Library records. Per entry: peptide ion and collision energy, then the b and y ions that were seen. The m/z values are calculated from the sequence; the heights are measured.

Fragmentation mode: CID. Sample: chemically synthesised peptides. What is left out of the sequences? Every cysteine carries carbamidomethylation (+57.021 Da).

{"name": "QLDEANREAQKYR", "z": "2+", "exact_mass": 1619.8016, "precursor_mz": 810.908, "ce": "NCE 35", "mz": [1446.697, 1283.634, 1264.639, 1155.539, 1064.560, 1027.480, 956.443, 950.517, 827.401, 794.416, 723.852, 690.337, 671.299, 665.373, 642.321, 632.823, 594.336, 578.273, 568.302, 486.219, 466.277, 357.177, 338.182], "intensity": [4, 3, 1, 5, 1, 3, 6, 1, 2, 42, 6, 5, 2, 21, 2, 100, 9, 2, 23, 2, 2, 1, 2], "ann": ["b12", "b11", "y10", "b10", "y8", "b9", "b8", "y7", "b7", "y6", "b12²⁺", "y11²⁺", "b6", "y5", "b11²⁺", "y10²⁺", "y4", "b10²⁺", "y9²⁺", "b4", "y3", "b3", "y2"]}

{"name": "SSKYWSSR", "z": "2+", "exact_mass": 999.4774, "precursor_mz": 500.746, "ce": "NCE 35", "mz": [913.453, 826.421, 826.373, 739.341, 698.326, 652.309, 535.262, 466.230, 457.230, 413.714, 413.690, 370.174, 349.183, 303.166, 268.135, 262.151, 175.119, 175.071], "intensity": [1, 9, 9, 2, 100, 6, 59, 23, 14, 66, 66, 1, 16, 9, 1, 3, 5, 5], "ann": ["y7", "y6", "b7", "b6", "y5", "b5", "y4", "b4", "y7²⁺", "y6²⁺", "b7²⁺", "b6²⁺", "y3", "b3", "y4²⁺", "y2", "y1", "b2"]}

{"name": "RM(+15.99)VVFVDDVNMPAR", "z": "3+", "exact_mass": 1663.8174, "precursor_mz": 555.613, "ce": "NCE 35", "mz": [1322.623, 1191.583, 1077.540, 1016.483, 978.471, 917.415, 863.444, 802.388, 748.417, 745.860, 710.342, 687.361, 681.348, 661.815, 649.349, 631.814, 596.295, 588.292, 582.279, 539.273, 502.281, 489.739, 474.249, 459.211, 432.226, 403.212, 401.697, 374.712, 344.184, 343.209, 325.178, 304.144, 294.650, 246.156, 237.628, 202.110, 175.119, 172.108], "intensity": [1, 1, 3, 1, 12, 5, 4, 5, 8, 8, 4, 10, 4, 55, 12, 4, 28, 67, 4, 100, 11, 23, 17, 6, 7, 1, 6, 13, 10, 46, 6, 1, 4, 1, 1, 1, 4, 1], "ann": ["b11", "b10", "b9", "y9", "b8", "y8", "b7", "y7", "b6", "b13²⁺", "b12²⁺", "y6", "y12²⁺", "b11²⁺", "b5", "y11²⁺", "b10²⁺", "y5", "y10²⁺", "b9²⁺", "b4", "b8²⁺", "y4", "y8²⁺", "b7²⁺", "b3", "y7²⁺", "b6²⁺", "y6²⁺", "y3", "b5²⁺", "b2", "y5²⁺", "y2", "y4²⁺", "b3²⁺", "y1", "y3²⁺"]}

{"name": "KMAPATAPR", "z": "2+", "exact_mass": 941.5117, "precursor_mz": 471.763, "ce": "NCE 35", "mz": [814.424, 768.407, 683.383, 671.354, 612.346, 600.317, 515.294, 499.270, 444.257, 428.233, 407.716, 343.209, 342.195, 336.181, 331.180, 272.172, 260.143, 258.150, 250.138, 175.119], "intensity": [25, 13, 2, 2, 3, 3, 5, 4, 100, 17, 12, 13, 4, 24, 3, 2, 2, 2, 1, 11], "ann": ["y8", "b8", "y7", "b7", "y6", "b6", "y5", "b5", "y4", "b4", "y8²⁺", "y3", "y7²⁺", "b7²⁺", "b3", "y2", "b2", "y5²⁺", "b5²⁺", "y1"]}

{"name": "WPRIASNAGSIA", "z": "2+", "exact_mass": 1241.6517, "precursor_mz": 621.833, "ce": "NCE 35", "mz": [1153.611, 1056.580, 1040.527, 959.527, 953.495, 896.474, 825.437, 803.426, 711.394, 690.342, 624.362, 577.309, 553.325, 532.273, 528.793, 520.767, 480.267, 477.251, 448.741, 440.240, 418.230, 413.222, 356.200, 347.193, 290.171, 284.139, 203.139], "intensity": [1, 1, 42, 3, 9, 14, 9, 2, 4, 3, 1, 100, 6, 10, 4, 43, 1, 6, 4, 9, 4, 2, 1, 3, 2, 1, 7], "ann": ["b11", "y11", "b10", "y10", "b9", "b8", "b7", "y9", "b6", "y8", "b5", "b11²⁺", "b4", "y6", "y11²⁺", "b10²⁺", "y10²⁺", "b9²⁺", "b8²⁺", "b3", "y5", "b7²⁺", "b6²⁺", "y4", "y3", "b2", "y2"]}

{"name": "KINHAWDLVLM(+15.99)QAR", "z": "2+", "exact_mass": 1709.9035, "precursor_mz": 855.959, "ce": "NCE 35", "mz": [1582.816, 1536.799, 1469.732, 1465.762, 1355.689, 1337.703, 1218.630, 1190.668, 1147.593, 1077.584, 978.516, 961.514, 865.432, 846.487, 791.912, 768.903, 750.405, 735.370, 733.403, 733.385, 678.348, 669.355, 634.334, 574.300, 564.325, 539.296, 521.250, 493.288, 481.260, 433.219, 423.747, 374.215, 356.229, 246.156, 242.186], "intensity": [1, 6, 3, 2, 11, 5, 31, 11, 68, 32, 9, 22, 24, 100, 20, 2, 14, 25, 19, 19, 8, 9, 50, 1, 26, 1, 8, 14, 2, 2, 1, 5, 2, 1, 1], "ann": ["y13", "b13", "y12", "b12", "y11", "b11", "y10", "b10", "y9", "b9", "b8", "y8", "b7", "y7", "y13²⁺", "b13²⁺", "b6", "y12²⁺", "y6", "b12²⁺", "y11²⁺", "b11²⁺", "y5", "y9²⁺", "b5", "b9²⁺", "y4", "b4", "y8²⁺", "b7²⁺", "y7²⁺", "y3", "b3", "y2", "b2"]}

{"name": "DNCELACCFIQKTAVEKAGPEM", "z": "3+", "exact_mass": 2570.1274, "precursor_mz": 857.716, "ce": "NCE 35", "mz": [1810.792, 1640.687, 1548.809, 1411.544, 1401.741, 1288.657, 1283.485, 1228.557, 1171.536, 1170.401, 1160.598, 1147.024, 1098.498, 1091.521, 1069.987, 1034.469, 1032.503, 1023.333, 970.457, 970.421, 934.939, 931.455, 905.900, 863.302, 820.847, 774.908, 770.323, 761.350, 703.272, 701.374, 632.307, 632.234, 580.803, 519.150, 504.212, 466.231, 433.175, 390.108, 381.179, 376.154, 279.101], "intensity": [1, 2, 8, 10, 2, 2, 12, 8, 29, 2, 15, 12, 77, 31, 38, 27, 40, 17, 90, 90, 25, 51, 45, 8, 61, 64, 59, 100, 13, 24, 45, 45, 26, 12, 8, 7, 13, 10, 6, 20, 5], "ann": ["b15", "b13", "y14", "b11", "y13", "y12", "b10", "y21²⁺", "y20²⁺", "b9", "y11", "b20²⁺", "b19²⁺", "y19²⁺", "b18²⁺", "b17²⁺", "y10", "b8", "y17²⁺", "b16²⁺", "y16²⁺", "y9", "b15²⁺", "b7", "b13²⁺", "y14²⁺", "b12²⁺", "y7", "b6", "y13²⁺", "y6", "b5", "y11²⁺", "b4", "y5", "y9²⁺", "y4", "b3", "y7²⁺", "y3", "y2"]}

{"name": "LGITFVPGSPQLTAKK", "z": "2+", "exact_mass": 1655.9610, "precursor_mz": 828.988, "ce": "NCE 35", "mz": [1510.863, 1382.768, 1373.779, 1311.731, 1272.731, 1210.683, 1125.663, 1097.599, 1026.594, 969.540, 929.541, 872.520, 872.488, 785.488, 785.456, 772.446, 743.935, 728.434, 688.435, 687.393, 636.869, 631.381, 563.335, 560.377, 532.313, 513.801, 465.274, 447.293, 385.245, 346.245, 284.197, 275.208], "intensity": [1, 2, 1, 1, 3, 2, 12, 1, 100, 1, 4, 2, 2, 6, 6, 3, 4, 6, 1, 7, 2, 9, 1, 1, 4, 2, 1, 1, 6, 1, 1, 1], "ann": ["b15", "b14", "y13", "b13", "y12", "b12", "y11", "b11", "y10", "b10", "y9", "y8", "b9", "y7", "b8", "y15²⁺", "y14²⁺", "b7", "y6", "y13²⁺", "y12²⁺", "b6", "y11²⁺", "y5", "b5", "y10²⁺", "y9²⁺", "y4", "b4", "y3", "b3", "y2"]}

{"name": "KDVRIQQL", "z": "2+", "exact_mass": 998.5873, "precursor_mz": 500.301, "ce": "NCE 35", "mz": [871.500, 868.500, 756.473, 740.441, 657.404, 612.383, 501.303, 436.253, 434.754, 388.219, 343.198, 329.206, 260.160, 250.153, 244.129], "intensity": [41, 17, 28, 32, 10, 12, 1, 28, 100, 4, 4, 5, 12, 1, 10], "ann": ["y7", "b7", "y6", "b6", "y5", "b5", "y4", "y7²⁺", "b7²⁺", "y3", "b3", "y5²⁺", "y2", "b4²⁺", "b2"]}

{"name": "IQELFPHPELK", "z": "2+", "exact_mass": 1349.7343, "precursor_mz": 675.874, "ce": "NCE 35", "mz": [1237.658, 1204.636, 1109.599, 1091.552, 980.556, 962.509, 867.472, 865.457, 728.398, 720.404, 631.345, 623.351, 619.332, 555.303, 546.280, 490.782, 486.292, 484.277, 434.240, 433.232, 389.239, 371.193, 360.706, 312.179, 260.197, 242.150], "intensity": [1, 8, 60, 16, 26, 1, 55, 29, 2, 100, 25, 6, 11, 5, 6, 1, 35, 12, 1, 1, 2, 24, 1, 1, 7, 16], "ann": ["y10", "b10", "y9", "b9", "y8", "b8", "y7", "b7", "b6", "y6", "b5", "y5", "y10²⁺", "y9²⁺", "b9²⁺", "y8²⁺", "y4", "b4", "y7²⁺", "b7²⁺", "y3", "b3", "y6²⁺", "y5²⁺", "y2", "b2"]}